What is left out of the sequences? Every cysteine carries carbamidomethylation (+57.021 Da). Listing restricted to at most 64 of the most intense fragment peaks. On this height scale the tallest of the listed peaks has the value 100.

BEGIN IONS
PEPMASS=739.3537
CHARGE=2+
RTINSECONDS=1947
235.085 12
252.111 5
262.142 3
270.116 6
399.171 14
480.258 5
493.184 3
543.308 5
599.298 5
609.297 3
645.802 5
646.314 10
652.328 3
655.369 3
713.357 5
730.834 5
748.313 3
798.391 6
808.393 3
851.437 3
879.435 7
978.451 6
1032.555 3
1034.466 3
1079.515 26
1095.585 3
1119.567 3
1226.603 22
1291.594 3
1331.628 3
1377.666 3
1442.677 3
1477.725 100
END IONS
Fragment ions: b2-17 = 235.085, b2 = 252.111, y2 = 262.142, b3 = 399.171, y4 = 480.258, b5 = 599.298, y5 = 609.297, b6-18 = 652.328, parent-17(2+) = 730.834, b7 = 798.391, y7 = 808.393, b8-18 = 851.437, y8 = 879.435, y10 = 1079.515, y11 = 1226.603, b12 = 1331.628, parent = 1477.725
Rank 1: NHFTVAQAEAFDK [99%]
Calculated mass: 1476.6997 Da
Precursor error: -4.7 ppm
Share of listed intensity explained: 76%
Bond coverage: 9 of 12
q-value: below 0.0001
Neutral mass: 1476.693 Da
Order not shown by the fragments: N1-H2, T4-V5, A10-F11

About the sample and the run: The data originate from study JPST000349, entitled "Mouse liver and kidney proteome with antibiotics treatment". The biological source of the sample is Mus musculus. The study asks how dysbiosis (altered gut flora, for example after antibiotic treatment) changes protein levels in mouse liver and kidney, focusing on drug-metabolizing enzymes and transporters relevant to pharmacokinetics. Cleaved with trypsin. Run on TripleTOF 5600.